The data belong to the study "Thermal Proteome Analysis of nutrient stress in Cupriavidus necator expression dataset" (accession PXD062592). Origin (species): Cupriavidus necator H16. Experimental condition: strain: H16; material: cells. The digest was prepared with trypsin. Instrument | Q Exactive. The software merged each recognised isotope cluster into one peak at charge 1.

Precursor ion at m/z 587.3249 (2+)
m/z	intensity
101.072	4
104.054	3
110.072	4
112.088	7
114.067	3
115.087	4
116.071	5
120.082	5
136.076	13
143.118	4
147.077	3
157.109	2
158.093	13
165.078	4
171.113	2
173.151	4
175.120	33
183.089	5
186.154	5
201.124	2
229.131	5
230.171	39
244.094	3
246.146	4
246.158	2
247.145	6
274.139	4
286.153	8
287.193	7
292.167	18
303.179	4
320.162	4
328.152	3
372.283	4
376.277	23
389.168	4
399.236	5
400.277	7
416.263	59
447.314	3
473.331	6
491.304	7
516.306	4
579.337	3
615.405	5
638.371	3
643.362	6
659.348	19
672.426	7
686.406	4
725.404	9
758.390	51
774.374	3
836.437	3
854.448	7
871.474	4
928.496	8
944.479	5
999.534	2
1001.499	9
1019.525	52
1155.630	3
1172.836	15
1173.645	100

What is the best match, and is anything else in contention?
[TMT6plex]-GLDQDLGAR [0.99]

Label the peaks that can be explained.
175.120: y1 | 246.158: y2 | 303.179: y3 | 416.263: y4 | 659.348: y6 | 774.374: y7 | 287.193: b1 | 400.277: b2 | 643.362: b4 | 758.390: b5 | 871.474: b6 | 928.496: b7 | 999.534: b8 | 157.109: y1-H2O | 158.093: y1-NH3 | 229.131: y2-NH3 | 286.153: y3-NH3 | 399.236: y4-NH3 | 854.448: b6-NH3 | 372.283: a2 | 1173.645: parent | 101.072: imm. Q | 112.088: imm. R-NH3 | 230.171: whole tag

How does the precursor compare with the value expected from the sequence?
Referenced to the computed m/z of 587.3249, the error is 0.0 ppm.

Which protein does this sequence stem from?
Glutathione-dependent peroxiredoxin (H16_A3267, Q0K6N0), residues 117 to 125.

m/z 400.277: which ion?
The peak at m/z 400.277 is the ion b2, which here means the first 2 residues (GL), charge 1+.